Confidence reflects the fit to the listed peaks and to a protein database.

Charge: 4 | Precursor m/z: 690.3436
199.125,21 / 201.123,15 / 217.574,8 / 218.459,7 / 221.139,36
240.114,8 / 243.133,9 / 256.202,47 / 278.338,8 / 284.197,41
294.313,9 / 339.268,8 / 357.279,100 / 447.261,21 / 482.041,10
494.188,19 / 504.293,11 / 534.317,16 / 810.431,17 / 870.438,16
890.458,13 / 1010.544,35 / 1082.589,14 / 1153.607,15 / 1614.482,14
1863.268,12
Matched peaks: 534.317 -> y4, 810.431 -> y6, 1010.544 -> y8, 870.438 -> y15 2+, 284.197 -> b2, 447.261 -> b3, 890.458 -> b7, 256.202 -> a2, 494.188 -> internal YTDN
Putative peptide: (cam)-LIYTDNLEESLEEAASLFEHHIK 40%; none of these 60%

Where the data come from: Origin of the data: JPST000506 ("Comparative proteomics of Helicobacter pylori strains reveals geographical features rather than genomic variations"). Recorded for this sample: organism: Helicobacter pylori. Protein cleavage by trypsin.